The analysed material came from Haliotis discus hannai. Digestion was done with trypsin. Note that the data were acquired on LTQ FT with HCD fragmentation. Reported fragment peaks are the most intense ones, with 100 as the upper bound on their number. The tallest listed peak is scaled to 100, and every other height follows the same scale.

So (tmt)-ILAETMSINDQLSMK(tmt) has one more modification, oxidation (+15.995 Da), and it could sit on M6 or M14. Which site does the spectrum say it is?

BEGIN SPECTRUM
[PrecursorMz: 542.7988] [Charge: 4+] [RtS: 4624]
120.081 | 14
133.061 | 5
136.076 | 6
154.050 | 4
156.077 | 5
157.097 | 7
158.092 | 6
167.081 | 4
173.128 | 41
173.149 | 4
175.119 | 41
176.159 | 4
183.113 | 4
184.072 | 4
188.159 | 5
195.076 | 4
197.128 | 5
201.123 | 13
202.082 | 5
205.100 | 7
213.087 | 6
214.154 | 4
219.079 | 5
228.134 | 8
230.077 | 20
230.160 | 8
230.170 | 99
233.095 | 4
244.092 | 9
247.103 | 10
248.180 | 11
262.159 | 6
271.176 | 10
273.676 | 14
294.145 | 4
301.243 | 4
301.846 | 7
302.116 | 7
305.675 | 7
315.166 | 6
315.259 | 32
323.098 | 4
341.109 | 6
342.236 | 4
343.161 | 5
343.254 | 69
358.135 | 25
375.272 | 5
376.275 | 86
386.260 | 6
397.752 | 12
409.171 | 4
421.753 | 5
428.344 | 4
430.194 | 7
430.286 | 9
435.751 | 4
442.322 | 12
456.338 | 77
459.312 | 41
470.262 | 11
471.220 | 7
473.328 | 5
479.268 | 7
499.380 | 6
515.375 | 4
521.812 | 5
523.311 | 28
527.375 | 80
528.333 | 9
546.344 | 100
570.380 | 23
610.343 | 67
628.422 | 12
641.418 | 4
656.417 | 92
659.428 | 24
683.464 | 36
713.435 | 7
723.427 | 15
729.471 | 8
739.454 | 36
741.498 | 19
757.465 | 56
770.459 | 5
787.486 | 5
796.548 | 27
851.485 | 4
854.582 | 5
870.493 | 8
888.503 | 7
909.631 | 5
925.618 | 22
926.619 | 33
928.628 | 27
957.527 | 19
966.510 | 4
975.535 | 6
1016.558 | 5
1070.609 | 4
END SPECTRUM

Putting the modification on M14 matches y2 at 523.311, y3 at 610.343 and y4 at 723.427; putting it on M6 does not. Answer: M14 ((tmt)-ILAETMSINDQLSM(ox)K(tmt)).

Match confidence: very strong
Labelled peaks: 546.344 = y3-CH4SO; 230.170 = whole tag; 656.417 = b4; 376.275 = y1; 527.375 = b3; 456.338 = b2; 343.254 = b1; 610.343 = y3; 757.465 = b5; 459.312 = y2-CH4SO; 173.128 = internal SI-CO; 739.454 = b5-H2O; 315.259 = a1; 523.311 = y2; 358.135 = internal NDQ; 659.428 = y4-CH4SO; 230.077 = internal ND; 957.527 = b7-H2O; 723.427 = y4; 273.676 = y3-CH4SO++; 201.123 = internal SI; 628.422 = a4; 244.092 = internal DQ; 228.134 = internal IN; 230.160 = y2-CH4SO++; 870.493 = b6-H2O; 729.471 = a5; 888.503 = b6; 305.675 = y3++; 471.220 = internal INDQ; 430.194 = internal SIND; 205.100 = internal TM-CO; 315.166 = internal SIN; 499.380 = a3; 975.535 = b7; 262.159 = y2++; 202.082 = internal ND-CO; 343.161 = internal IND; 219.079 = internal MS; 1016.558 = y7-CH4SO; 787.486 = y5-CH4SO; 966.510 = y6; 183.113 = internal SI-H2O; 233.095 = internal TM; 428.344 = a2; 1070.609 = b8-H2O; 851.485 = y5